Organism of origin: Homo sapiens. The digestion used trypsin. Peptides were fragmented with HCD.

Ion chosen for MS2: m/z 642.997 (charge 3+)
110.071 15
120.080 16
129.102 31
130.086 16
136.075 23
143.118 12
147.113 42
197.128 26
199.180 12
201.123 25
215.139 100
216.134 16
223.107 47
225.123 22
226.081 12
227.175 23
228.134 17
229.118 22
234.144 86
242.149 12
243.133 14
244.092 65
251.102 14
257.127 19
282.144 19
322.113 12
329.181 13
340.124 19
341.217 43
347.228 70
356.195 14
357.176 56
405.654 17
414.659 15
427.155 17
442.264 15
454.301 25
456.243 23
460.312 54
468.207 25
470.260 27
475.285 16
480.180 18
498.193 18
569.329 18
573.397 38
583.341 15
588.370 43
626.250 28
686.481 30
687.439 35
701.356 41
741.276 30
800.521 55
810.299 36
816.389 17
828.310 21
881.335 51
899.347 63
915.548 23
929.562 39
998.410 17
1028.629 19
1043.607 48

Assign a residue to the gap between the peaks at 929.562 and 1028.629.
Peak-to-peak difference 99.067; matches valine (V), residue mass 99.068.

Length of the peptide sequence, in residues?
Peptide length = 18 residues.

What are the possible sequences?
1. SN(deam)HSAQDSAVENLLLLSK [0.99]

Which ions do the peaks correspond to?
- 110.07: immonium H
- 129.10: y1-H2O
- 130.09: y1-NH3
- 147.11: y1
- 199.18: int. LL-CO
- 201.12: int. LS
- 216.13: y2-H2O
- 227.18: int. LL
- 228.13: int. NL
- 229.12: int. VE
- 234.14: y2
- 244.09: int. QD
- 322.11: b3-H2O
- 340.12: b3
- 341.22: int. NLL
- 347.23: y3
- 357.18: int. ENL
- 405.65: b8-H2O++
- 414.66: b8++
- 427.16: b4
- 454.30: int. NLLL
- 456.24: int. VENL
- 460.31: y4
- 470.26: int. ENLL
- 480.18: b5-H2O
- 498.19: b5
- 573.40: y5
- 626.25: b6
- 686.48: y6
- 741.28: b7
- 800.52: y7
- 810.30: b8-H2O
- 828.31: b8
- 881.34: b9-H2O
- 899.35: b9
- 929.56: y8
- 998.41: b10
- 1028.63: y9

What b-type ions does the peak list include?
b3, b4, b5, b6, b7, b8, b9 and b10.

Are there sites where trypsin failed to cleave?
Zero.

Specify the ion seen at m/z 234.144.
m/z: 234.144 | Ion: y2 | Description: the last 2 residues (SK), charge 1+

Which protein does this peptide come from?
DNA-binding protein Ikaros (IKZF1, Q13422), residues 361 to 378.